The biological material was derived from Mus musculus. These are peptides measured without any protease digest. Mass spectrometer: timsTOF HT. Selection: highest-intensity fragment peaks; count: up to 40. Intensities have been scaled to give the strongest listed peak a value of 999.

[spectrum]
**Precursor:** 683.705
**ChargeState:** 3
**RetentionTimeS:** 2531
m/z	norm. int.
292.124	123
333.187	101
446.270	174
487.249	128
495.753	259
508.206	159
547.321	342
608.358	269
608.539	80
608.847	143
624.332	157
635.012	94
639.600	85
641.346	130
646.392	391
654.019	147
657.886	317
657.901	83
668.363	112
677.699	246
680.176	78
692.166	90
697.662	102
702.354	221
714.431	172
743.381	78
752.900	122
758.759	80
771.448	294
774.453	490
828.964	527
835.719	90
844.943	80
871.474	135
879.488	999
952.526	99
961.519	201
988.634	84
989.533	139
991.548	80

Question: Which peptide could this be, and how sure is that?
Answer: AGYTDNLVRVWQVTIGTR
Assignment confidence: 99%

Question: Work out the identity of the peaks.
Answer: 292.12 -> b3; 333.19 -> y3; 446.27 -> y4; 487.25 -> b9-NH3++; 495.75 -> b9++; 508.21 -> b5; 547.32 -> y5; 608.36 -> y10++; 646.39 -> y6; 657.89 -> y11++; 677.70 -> prec-H2O+++; 702.35 -> b12++; 714.43 -> y12++; 743.38 -> b13-NH3++; 771.45 -> y13++; 774.45 -> y7; 828.96 -> y14++; 879.49 -> y15++; 989.53 -> y17++

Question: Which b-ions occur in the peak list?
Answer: b3, b5, b9 and b12.

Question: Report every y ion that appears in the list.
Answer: y3, y4, y5, y6, y7, y10, y11, y12, y13, y14, y15 and y17.

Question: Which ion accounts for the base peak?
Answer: The signal at m/z 879.488 is annotated y15++: the last 15 residues (TDNLVRVWQVTIGTR), charge 2+.